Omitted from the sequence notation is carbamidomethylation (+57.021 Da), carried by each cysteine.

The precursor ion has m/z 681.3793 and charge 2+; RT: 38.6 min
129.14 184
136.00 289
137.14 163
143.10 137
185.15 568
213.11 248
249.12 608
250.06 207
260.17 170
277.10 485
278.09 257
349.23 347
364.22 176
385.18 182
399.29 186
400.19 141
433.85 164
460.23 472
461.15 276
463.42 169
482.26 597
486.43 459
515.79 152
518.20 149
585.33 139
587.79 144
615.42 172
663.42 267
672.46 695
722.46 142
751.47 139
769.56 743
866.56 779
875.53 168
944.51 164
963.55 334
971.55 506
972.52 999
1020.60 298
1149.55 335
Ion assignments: 185.15 a_2, 213.11 b_2, 349.23 y_3, 385.18 y_7++, 399.29 b_4, 433.85 y_8++, 482.26 y_9++, 751.47 y_7-H2O, 769.56 y_7, 866.56 y_8, 963.55 y_9, 1020.60 y_10, 1149.55 y_11
Sequences that fit:
- LVEGPPPPPEPPK[Label:13C(6)15N(2)]	very high
Mods: a heavy SILAC label on K13; Elemental formula: C58[13C]6H100N12[15N]2O18; Mass error: -3.0 ppm; Explained intensity: 38%; Cleavages seen: 6 of 12; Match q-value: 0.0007; Protein: Large ribosomal subunit protein uL22m (MRPL22, Q9NWU5); Measured neutral mass: 1360.744 Da; Order not fixed by the main ion series: L1-V2, P7-E10, P11-K13

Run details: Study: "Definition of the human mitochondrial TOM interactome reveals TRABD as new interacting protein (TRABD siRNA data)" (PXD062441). organism=Homo sapiens. Recorded for this sample: strain: HEK293 Flp-In T-REx; material: whole cell lysate; medium: SILAC DMEM high glucose with 10% dialyzed FBS; time: 72 h after siRNA transfection; silac mix: TRABD siRNA versus non-targeting siRNA. The digest was prepared with trypsin. The mass spectrometer used was Orbitrap Ascend, with HCD as the fragmentation method. Fragment m/z values are accurate only to about 0.5.